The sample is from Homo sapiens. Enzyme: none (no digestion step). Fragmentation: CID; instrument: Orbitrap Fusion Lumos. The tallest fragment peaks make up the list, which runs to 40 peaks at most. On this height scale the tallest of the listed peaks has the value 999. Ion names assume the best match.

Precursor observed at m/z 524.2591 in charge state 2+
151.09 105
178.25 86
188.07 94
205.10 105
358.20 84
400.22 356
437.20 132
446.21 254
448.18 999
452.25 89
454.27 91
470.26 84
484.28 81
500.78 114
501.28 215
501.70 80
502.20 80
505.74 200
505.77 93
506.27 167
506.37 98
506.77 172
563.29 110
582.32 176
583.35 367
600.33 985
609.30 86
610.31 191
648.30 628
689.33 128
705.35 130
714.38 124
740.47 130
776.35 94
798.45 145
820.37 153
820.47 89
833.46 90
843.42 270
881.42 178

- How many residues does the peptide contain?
  Length: 9 residues.

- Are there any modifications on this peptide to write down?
  No.

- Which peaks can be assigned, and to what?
  y1 +W at 205.10 | y3 +NE at 448.18 | y5 +SI at 648.30 | y6 +Q at 776.35 | b4 at 400.22 | b6 +SI at 600.33 | b7 +N at 714.38 | b8 +E at 843.42 | b6-H2O at 582.32

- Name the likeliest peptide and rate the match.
  SALQSINEW
Confidence: 99%